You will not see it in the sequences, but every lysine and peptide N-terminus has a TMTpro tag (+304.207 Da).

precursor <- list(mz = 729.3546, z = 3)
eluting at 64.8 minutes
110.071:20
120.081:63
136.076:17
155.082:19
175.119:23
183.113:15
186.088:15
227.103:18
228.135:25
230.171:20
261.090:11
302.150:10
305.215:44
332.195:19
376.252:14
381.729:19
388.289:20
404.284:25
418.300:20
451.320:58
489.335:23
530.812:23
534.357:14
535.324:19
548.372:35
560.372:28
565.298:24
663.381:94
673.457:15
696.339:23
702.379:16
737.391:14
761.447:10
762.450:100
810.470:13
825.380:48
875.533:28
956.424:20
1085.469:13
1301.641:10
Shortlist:
1. MEMEMEQVFEM(+15.99)K, probability 0.99
PTMs: oxidation on M11
Error: -0.2 ppm
Explained intensity: 31%
Bond coverage: 6 of 11
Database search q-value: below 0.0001
Protein: Septin-7 (SEPTIN7, Q16181)
Residues: 353-364
Protein's organism: Homo sapiens
Measured neutral mass: 2185.042 Da
Order not fixed by the main ion series: M1-E2, Q7-M11
Fragment ions: 120.081 is imm. F | 305.215 is cleaved tag | 451.320 is y1 | 534.357 is y2-CH4SO | 565.298 is b2 | 696.339 is b3 | 810.470 is y4-CH4SO | 825.380 is b4 | 956.424 is b5 | 1085.469 is b6

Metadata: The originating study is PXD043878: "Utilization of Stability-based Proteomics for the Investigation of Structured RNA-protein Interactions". Origin (species): Homo sapiens. The sample: strain: LNCaP; material: nuclear lysate. The sample was digested using trypsin. Spectra were acquired by HCD fragmentation; the instrument was Orbitrap Exploris 480.